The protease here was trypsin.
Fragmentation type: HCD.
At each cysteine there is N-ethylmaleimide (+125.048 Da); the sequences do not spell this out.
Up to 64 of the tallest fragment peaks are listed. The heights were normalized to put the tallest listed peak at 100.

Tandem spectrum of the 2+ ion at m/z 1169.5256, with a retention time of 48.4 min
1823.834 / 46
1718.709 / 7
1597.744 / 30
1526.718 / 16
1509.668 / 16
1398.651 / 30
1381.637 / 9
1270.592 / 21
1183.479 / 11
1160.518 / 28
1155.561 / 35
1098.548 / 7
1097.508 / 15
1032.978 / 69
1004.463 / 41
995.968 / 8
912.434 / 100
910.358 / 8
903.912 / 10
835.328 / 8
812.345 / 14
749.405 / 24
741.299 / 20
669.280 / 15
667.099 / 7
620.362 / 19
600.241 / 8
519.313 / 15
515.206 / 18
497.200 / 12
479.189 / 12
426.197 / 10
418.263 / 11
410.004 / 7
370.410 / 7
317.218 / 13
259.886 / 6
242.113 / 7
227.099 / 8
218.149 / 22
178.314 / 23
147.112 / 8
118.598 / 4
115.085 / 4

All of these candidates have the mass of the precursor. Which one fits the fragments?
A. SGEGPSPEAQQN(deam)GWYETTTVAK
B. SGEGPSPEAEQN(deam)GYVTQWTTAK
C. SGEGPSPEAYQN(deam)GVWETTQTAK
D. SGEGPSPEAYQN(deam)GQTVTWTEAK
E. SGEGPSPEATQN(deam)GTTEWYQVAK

Option A: SGEGPSPEAQQN(deam)GWYETTTVAK.

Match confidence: almost certain
Assigned peaks: 147.112 y1, 218.149 y2, 242.113 int GPS, 317.218 y3, 418.263 y4, 426.197 int PEAQ, 479.189 int WYE, 497.200 b6-H2O, 515.206 b6, 519.313 y5, 620.362 y6, 669.280 int PEAQQN(deam), 741.299 b8, 749.405 y7, 812.345 b9, 903.912 y16-NH3²⁺, 912.434 y16²⁺, 995.968 y18-NH3²⁺, 1004.463 y18²⁺, 1032.978 y19²⁺, 1097.508 y20²⁺, 1098.548 y9, 1155.561 y10, 1160.518 parent-H2O²⁺, 1183.479 b12, 1270.592 y11, 1381.637 y12-NH3, 1398.651 y12, 1509.668 y13-NH3, 1526.718 y13, 1597.744 y14, 1718.709 b16, 1823.834 y16